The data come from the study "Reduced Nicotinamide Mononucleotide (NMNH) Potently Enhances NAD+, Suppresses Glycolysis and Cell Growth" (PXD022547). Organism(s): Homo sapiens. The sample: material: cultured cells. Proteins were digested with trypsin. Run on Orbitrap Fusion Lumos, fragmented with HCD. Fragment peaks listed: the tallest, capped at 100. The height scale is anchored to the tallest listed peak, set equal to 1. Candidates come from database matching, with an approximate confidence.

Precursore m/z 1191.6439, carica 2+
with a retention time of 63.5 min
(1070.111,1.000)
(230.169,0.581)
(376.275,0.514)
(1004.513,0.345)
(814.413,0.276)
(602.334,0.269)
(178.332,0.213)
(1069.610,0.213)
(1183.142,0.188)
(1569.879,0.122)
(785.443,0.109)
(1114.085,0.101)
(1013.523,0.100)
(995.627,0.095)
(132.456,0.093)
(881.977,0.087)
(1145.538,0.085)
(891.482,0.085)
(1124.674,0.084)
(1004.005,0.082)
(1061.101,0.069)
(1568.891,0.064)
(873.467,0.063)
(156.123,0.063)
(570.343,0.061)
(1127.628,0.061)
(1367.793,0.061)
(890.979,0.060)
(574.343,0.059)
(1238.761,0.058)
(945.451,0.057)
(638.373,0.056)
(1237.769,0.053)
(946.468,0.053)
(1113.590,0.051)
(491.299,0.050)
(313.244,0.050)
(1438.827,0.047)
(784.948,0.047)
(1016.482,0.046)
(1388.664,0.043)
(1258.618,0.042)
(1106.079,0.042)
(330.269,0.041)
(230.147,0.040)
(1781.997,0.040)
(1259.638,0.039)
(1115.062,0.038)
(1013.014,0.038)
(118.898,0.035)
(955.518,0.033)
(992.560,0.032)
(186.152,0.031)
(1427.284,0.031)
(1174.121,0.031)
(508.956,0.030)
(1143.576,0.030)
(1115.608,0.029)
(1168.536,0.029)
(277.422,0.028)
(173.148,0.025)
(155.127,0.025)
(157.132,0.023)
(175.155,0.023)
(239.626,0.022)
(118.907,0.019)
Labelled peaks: whole tag at 230.169 | y1 at 376.275 | y2 at 491.299 | internal DK(tmt)P at 570.343 | a3 at 574.343 | b3 at 602.334 | y3 at 638.373 | y9++ at 784.948 | b5 at 814.413 | y11-H2O++ at 881.977 | y11++ at 890.979 | y11++ 13C at 891.482 | b6 at 945.451 | y4 at 995.627 | b13++ at 1004.005 | b7 at 1016.482 | y12-NH3++ at 1061.101 | y12++ at 1069.610 | y5 at 1124.674 | b8 at 1145.538 | p-NH3++ at 1183.142 | y6 at 1237.769 | b9 at 1258.618 | y9 at 1568.891
Putative peptide: (ac)-SDK(tmt)PDMAEIEK(tmt)FDK(tmt)
Posterior probability: 0.99
Molecular formula: C97[13C]12H175N20[15N]3O33S | Precursor error: -1.0 ppm | Explained intensity: 49% | Source protein: Thymosin beta-4 (TMSB4X, P62328) | Order taken from the database: S1-D2, P4-D5